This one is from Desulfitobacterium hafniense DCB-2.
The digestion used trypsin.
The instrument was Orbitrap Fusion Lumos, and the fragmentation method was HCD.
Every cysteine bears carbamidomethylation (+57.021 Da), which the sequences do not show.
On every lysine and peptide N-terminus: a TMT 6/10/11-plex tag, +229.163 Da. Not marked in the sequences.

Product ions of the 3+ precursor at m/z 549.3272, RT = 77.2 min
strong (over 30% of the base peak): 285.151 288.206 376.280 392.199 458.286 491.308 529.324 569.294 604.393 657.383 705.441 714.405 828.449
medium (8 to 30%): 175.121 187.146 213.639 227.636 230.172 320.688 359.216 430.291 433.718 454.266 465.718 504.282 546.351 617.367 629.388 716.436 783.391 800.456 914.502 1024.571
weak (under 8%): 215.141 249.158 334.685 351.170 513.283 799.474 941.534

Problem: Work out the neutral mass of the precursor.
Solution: Subtract 1.00728 from the m/z and multiply the result by 3: 1644.960 Da.

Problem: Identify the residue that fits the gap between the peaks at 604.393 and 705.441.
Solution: Observed difference: 101.048. Matching residue: threonine (T). Residue mass: 101.048.

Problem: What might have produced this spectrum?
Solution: EVAQGNLTIDK [almost certain]

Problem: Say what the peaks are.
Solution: int(LT-CO) 187.146, int(LT) 215.141, tag ion 230.172, b1 359.216, y1 376.280, a2 430.291, b2 458.286, y2 491.308, b3 529.324, y3 604.393, a4 629.388, b4 657.383, y4 705.441, b5 714.405, a6 800.456, b6 828.449, b7 941.534, b8-H2O 1024.571

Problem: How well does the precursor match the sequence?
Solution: Since the calculated m/z is 549.3224, the error works out to +8.8 ppm.

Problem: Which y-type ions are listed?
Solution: y1, y2, y3 and y4.

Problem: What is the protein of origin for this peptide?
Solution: Methyl-accepting chemotaxis sensory transducer with Cache sensor (Dhaf_0078, B8FY42), residues 245 to 255.

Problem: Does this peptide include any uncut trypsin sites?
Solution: Count: 0.